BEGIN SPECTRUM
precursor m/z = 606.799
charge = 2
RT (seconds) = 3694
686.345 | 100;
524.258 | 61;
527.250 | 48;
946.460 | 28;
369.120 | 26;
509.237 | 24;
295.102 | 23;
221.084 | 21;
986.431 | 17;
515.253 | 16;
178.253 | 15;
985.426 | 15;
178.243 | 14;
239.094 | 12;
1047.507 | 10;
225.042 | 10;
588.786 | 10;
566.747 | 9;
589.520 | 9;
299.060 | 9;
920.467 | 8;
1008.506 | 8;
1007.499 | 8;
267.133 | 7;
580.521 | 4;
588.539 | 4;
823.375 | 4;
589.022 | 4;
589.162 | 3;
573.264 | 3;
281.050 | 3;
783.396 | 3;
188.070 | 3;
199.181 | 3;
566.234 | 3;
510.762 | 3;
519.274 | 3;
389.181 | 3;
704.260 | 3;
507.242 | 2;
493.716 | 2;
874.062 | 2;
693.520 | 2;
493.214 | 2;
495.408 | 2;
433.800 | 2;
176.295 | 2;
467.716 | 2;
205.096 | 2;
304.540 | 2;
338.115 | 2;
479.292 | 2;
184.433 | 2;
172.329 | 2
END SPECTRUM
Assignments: 686.345 -> b6, 524.258 -> b9++, 527.250 -> y4, 946.460 -> b8, 509.237 -> y4-H2O, 515.253 -> b9-H2O++, 1047.507 -> b9, 267.133 -> y2, 573.264 -> b5, 783.396 -> b7
Possible sequences: {"ATRDELPYTF": 0.99}
Modifications: none
Molecular formula: C55H81N13O18
Bond coverage: 5 of 9
Taxon: Homo sapiens

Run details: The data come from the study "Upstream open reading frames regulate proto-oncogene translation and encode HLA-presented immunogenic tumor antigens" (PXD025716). The sample analysed here came from Homo sapiens. The sample: material: CD34-enriched hematopoietic progenitor cells from mobilized blood; clinical group: benign (no hematological malignancy); extract: HLA class I peptides (W6/32 immunoaffinity); method: nano-LC-MS/MS, Orbitrap Fusion Lumos, CID, positive. A protease was not used on the sample before the peptides were measured. Dissociation method: CID.